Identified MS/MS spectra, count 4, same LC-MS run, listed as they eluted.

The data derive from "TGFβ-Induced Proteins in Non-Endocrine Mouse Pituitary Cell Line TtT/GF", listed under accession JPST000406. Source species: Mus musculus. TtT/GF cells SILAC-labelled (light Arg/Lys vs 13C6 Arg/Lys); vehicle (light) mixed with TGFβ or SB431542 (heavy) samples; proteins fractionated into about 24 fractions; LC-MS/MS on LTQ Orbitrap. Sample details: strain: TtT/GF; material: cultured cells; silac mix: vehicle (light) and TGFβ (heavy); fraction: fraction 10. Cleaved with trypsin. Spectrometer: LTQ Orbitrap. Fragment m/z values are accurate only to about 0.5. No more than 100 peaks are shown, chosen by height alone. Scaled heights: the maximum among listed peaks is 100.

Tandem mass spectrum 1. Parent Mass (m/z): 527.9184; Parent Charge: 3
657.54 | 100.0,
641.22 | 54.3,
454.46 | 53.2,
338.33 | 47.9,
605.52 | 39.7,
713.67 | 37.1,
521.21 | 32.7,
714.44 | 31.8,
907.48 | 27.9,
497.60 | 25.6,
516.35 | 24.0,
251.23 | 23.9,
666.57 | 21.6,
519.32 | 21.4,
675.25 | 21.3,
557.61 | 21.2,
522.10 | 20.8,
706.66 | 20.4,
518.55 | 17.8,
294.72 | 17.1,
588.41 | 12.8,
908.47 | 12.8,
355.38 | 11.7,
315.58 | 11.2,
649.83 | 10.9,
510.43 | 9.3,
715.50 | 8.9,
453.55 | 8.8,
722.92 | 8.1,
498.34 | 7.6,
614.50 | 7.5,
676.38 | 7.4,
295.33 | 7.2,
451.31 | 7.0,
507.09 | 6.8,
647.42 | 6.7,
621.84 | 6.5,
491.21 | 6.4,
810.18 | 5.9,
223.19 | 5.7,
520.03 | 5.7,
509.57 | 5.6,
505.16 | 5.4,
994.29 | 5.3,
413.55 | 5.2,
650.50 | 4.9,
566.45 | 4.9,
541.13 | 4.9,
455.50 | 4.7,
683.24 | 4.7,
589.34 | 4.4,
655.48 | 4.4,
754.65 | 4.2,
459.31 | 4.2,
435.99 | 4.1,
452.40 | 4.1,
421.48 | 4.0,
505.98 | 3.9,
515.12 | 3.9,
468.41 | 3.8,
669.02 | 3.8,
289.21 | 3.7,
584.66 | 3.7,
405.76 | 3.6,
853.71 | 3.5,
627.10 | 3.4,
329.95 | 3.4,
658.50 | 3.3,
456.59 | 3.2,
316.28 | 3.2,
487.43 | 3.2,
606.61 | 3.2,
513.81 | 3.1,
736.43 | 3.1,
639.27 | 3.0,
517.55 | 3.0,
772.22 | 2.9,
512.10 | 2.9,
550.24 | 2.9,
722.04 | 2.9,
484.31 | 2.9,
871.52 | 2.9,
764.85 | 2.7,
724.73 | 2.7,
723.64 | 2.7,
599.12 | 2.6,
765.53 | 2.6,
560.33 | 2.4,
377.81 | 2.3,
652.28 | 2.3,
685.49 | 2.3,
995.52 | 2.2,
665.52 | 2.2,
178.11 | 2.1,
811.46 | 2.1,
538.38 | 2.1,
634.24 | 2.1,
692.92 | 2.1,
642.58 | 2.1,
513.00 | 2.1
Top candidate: HLAEHSPYYEAMK[+6.0201] (prob. 99%)
What each peak is: b2 251.23, b5(2+) 294.72, b6(2+) 338.33, y3 355.38, b4 451.31, y7(2+) 454.46, y4 484.31, y8(2+) 497.60, b5 588.41, b5 iso1 589.34, b10-H2O(2+) 605.52, y5 647.42, b11(2+) 649.83, y11(2+) 666.57, b6 675.25, b6 iso1 676.38, b12-H2O(2+) 706.66, y12(2+) 722.92, y7 907.48, y7 iso1 908.47

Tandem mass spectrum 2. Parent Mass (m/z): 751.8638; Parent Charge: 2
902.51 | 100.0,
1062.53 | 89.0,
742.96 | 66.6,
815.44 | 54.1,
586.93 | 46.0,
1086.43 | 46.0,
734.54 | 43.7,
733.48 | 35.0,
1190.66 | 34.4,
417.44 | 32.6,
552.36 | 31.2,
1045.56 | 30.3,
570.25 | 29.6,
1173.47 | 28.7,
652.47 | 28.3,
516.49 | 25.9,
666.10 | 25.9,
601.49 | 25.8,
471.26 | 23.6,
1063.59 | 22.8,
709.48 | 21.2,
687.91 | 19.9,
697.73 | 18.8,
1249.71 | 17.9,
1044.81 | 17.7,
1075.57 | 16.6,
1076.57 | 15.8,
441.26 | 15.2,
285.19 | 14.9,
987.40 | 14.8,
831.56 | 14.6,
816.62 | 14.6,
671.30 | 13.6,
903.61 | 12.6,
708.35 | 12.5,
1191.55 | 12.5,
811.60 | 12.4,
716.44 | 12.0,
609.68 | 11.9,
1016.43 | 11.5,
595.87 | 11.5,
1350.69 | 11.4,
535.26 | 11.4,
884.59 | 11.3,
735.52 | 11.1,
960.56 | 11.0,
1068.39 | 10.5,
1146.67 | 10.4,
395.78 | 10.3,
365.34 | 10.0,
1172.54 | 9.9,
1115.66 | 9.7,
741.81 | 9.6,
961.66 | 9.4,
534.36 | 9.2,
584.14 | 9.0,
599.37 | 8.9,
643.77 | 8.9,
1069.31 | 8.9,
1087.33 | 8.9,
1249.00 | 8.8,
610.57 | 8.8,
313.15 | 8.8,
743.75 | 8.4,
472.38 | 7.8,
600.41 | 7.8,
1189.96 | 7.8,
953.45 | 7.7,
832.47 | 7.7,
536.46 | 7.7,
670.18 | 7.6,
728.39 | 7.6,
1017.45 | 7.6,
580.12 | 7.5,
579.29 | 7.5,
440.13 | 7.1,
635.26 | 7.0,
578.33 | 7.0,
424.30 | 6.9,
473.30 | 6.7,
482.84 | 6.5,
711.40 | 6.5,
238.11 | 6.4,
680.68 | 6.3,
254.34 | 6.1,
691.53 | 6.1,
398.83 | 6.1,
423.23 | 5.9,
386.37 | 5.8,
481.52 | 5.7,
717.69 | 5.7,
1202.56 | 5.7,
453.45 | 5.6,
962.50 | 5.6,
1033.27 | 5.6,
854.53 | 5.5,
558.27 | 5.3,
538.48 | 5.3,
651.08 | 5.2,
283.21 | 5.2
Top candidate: AGALQC[+57.0215]SPSDVYTK[+6.0201] (prob. 99%)
What each peak is: y2 254.34, a4 285.19, b4 313.15, y3 417.44, b5-H2O 423.23, b5-NH3 424.30, b5 441.26, y4 516.49, y10(2+) 595.87, b6 601.49, y11(2+) 652.47, b7-NH3 671.30, y12(2+) 687.91, y13(2+) 716.44, prec-H2O(2+) 742.96, y7 815.44, y7 iso1 816.62, b9-H2O 854.53, y8-H2O 884.59, y8 902.51, y8 iso1 903.61, b10 987.40, y9 1062.53, y9 iso1 1063.59, b11 1086.43, b11 iso1 1087.33, y10-H2O 1172.54, y10 1190.66, y10 iso1 1191.55, b12 1249.71, b13 1350.69

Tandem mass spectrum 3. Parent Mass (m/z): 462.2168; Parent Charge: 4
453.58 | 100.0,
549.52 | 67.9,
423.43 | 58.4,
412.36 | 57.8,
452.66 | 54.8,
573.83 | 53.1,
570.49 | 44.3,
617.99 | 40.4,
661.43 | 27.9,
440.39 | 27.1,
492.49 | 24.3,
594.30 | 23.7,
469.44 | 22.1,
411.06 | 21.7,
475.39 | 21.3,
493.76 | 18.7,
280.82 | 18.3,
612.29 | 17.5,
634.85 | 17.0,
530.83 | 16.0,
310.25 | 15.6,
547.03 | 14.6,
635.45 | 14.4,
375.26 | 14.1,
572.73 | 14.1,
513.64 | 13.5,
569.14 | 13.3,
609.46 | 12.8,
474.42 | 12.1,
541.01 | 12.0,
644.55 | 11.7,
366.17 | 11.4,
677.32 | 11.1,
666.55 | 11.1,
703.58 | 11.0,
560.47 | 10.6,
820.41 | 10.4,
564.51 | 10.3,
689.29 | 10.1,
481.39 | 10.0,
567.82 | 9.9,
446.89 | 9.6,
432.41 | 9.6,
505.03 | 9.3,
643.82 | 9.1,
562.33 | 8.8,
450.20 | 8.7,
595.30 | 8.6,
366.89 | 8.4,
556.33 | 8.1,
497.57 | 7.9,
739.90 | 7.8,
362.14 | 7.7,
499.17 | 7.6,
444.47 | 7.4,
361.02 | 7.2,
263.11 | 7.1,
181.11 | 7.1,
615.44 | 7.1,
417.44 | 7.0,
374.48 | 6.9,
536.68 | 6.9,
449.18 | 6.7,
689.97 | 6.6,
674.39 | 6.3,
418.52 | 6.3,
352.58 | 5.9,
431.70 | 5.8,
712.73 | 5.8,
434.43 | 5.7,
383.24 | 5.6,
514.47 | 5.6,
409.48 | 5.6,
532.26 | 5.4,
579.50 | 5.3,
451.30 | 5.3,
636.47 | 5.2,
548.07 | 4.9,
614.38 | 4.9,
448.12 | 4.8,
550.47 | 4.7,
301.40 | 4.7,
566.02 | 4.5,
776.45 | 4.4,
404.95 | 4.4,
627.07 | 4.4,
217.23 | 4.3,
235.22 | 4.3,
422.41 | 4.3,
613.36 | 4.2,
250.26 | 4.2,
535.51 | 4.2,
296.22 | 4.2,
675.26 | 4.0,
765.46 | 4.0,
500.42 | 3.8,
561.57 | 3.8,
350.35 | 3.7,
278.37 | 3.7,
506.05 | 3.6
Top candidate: HTEMIHNYMEHLER[+6.0201] (prob. 99%)
What each peak is: y1 181.11, y4(2+) 280.82, y2 310.25, b6(2+) 375.26, y9(3+) 412.36, y3 423.43, b7(2+) 432.41, y7(2+) 492.49, b4 499.17, y8(2+) 549.52, y4 560.47, y4 iso1 561.57, y13(3+) or b9-H2O(2+) 570.49, b5-H2O 594.30, b5-H2O iso1 595.30, b5 612.29, b5 iso1 613.36, y9(2+) 617.99, b10(2+) 643.82, y5 689.29, y6 820.41

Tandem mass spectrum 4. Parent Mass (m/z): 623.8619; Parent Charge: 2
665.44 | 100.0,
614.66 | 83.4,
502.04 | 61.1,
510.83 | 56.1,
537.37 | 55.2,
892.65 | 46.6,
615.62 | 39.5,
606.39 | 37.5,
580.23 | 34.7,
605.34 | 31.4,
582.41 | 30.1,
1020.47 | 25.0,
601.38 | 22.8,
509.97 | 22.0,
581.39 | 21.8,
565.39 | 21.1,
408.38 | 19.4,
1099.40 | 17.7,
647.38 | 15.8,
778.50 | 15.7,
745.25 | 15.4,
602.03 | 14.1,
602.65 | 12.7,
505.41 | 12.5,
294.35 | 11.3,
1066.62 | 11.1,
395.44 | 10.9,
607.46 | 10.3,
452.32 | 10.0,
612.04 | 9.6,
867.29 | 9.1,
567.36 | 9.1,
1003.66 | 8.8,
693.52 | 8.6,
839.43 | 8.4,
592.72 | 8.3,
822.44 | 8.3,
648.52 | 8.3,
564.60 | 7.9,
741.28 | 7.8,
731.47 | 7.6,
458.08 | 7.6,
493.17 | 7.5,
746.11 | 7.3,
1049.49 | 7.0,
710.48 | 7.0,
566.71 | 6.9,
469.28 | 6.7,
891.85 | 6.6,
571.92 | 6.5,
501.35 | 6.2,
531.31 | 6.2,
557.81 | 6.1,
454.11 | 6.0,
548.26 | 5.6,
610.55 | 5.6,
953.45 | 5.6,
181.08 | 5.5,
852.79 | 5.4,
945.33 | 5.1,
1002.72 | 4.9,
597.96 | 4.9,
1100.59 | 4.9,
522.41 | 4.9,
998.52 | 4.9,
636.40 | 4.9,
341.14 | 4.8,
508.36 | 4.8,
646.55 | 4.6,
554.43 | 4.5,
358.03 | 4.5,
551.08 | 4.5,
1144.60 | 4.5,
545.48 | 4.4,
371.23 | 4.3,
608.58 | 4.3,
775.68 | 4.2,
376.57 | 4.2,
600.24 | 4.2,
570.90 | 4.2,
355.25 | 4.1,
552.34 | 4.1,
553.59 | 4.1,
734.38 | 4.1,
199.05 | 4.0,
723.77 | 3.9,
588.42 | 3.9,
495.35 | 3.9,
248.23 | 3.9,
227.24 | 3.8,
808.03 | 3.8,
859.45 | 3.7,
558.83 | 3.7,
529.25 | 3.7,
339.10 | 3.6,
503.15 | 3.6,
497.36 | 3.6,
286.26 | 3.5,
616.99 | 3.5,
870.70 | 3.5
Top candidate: LLQNIQENIR[+6.0201] (prob. 99%)
What each peak is: b2 227.24, y2 294.35, b3 355.25, y3 408.38, b4-NH3 452.32, b4 469.28, y8(2+) 510.83, y4 537.37, a5 554.43, b5-NH3 565.39, y9(2+) 567.36, b5 582.41, prec-H2O(2+) 614.66, y5-H2O 647.38, y5-H2O iso1 648.52, y5 665.44, b6-NH3 693.52, b6 710.48, y6 778.50, b7-NH3 822.44, b7 839.43, y7 892.65, y8-NH3 1003.66, y8 1020.47, b9 1066.62